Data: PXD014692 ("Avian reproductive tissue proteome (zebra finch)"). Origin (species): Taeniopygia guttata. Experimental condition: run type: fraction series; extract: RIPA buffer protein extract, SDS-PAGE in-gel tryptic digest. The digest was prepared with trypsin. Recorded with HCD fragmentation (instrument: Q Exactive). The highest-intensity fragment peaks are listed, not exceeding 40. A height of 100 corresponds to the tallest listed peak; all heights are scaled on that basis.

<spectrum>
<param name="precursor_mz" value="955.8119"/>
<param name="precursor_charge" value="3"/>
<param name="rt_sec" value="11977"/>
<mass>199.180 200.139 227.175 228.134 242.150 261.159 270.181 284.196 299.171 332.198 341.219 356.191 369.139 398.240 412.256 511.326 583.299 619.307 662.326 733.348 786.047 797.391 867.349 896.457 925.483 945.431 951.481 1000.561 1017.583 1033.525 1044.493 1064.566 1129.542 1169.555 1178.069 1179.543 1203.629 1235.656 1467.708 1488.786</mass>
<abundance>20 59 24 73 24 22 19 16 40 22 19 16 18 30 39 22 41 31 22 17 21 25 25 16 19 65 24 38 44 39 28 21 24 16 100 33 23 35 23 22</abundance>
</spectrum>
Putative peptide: VAVQLPPGEEQNDWVAVHVVDFFNR
ID confidence: 90%
Modifications: none
Formula: C131H193N35O38
Calculated monoisotopic mass: 2864.4246 Da
Precursor mass error: -3.7 ppm
Bonds covered: 10 of 24
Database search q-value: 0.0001
Observed mass: 2864.414 Da
Residues whose order the peaks leave open: V1-V3, P7-D13, W14-V15, A16-V17, V20-D21, F22-R25
Annotated peaks:
- b3, 270.181
- internal AVQ, 299.171
- internal VQL, 341.219
- b4, 398.240
- internal AVQL, 412.256
- b5, 511.326
- y4, 583.299
- y6, 797.391
- y7, 896.457
- y8, 1033.525
- y19 2+, 1129.542
- y20-NH3 2+, 1169.555
- y20 2+, 1178.069
- y10, 1203.629
- y12, 1488.786